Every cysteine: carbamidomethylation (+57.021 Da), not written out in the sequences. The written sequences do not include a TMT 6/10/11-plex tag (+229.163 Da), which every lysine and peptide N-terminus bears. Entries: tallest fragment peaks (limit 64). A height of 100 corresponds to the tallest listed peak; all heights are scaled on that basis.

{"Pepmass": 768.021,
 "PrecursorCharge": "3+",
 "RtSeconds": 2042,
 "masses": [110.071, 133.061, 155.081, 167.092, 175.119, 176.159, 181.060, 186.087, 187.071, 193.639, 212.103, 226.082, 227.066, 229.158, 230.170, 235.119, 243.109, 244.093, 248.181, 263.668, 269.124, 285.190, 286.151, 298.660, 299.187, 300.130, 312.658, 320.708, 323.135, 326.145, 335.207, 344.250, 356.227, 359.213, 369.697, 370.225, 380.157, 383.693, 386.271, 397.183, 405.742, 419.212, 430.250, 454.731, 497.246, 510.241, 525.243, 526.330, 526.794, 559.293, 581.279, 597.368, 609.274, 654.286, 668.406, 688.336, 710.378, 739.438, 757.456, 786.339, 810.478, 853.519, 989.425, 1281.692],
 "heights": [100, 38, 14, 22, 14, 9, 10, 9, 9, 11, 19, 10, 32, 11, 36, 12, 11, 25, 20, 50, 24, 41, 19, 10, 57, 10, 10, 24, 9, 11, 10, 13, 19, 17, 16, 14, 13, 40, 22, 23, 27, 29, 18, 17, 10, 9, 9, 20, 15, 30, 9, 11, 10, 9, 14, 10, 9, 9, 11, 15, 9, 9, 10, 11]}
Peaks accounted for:
| m/z | ion |
|---|---|
| 110.071 | imm H |
| 299.187 | b4-98^2+ |
| 263.668 | b3-98^2+ |
| 383.693 | b5^2+ |
| 133.061 | y1 |
| 230.170 | intact tag |
| 419.212 | b6^2+ |
| 405.742 | b7-98^2+ |
| 244.093 | y2-18 |
| 269.124 | internal PGGG |
| 397.183 | internal PGGGQ |
| 386.271 | b1 |
| 526.330 | b3-98 |
| 212.103 | internal PGG |
| 454.731 | b7^2+ |
| 526.794 | b11-98^2+ |
| 786.339 | y9 |
| 668.406 | b5-98 |
| 370.225 | b6-98^2+ |
| 155.081 | internal PG |
| 235.119 | internal HP |
| 229.158 | b2^2+ |
| 597.368 | b4-98 |
| 243.109 | internal GGQ |
| 193.639 | b1^2+ |
| 1281.692 | b14-98 |
| 312.658 | b3^2+ |
| 300.130 | internal GGGQ |
| 186.087 | internal GQ |
| 739.438 | b6-98 |
| 810.478 | b7-98 |
Putative IDs:
- RAS(ph)AAAAAGGGATGHPGGGQGAEN: fairly confident
Molecular formula: C86[13C]4H146N32[15N]O36P | Monoisotopic mass: 2301.0450 Da | Explained intensity: 60% | Source protein: Sperm-associated antigen 1 (SPAG1, Q07617) | Organism: Homo sapiens | Neutral mass: 2301.041 Da

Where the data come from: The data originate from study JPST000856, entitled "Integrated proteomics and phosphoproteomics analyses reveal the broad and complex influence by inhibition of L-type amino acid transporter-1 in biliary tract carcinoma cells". The specimen is from Homo sapiens. Recorded for this sample: strain: KKU-213; material: biliary tract cancer cells; extract: IMAC phosphopeptide enrichment. The peptides result from digestion with trypsin. Instrument = Q Exactive.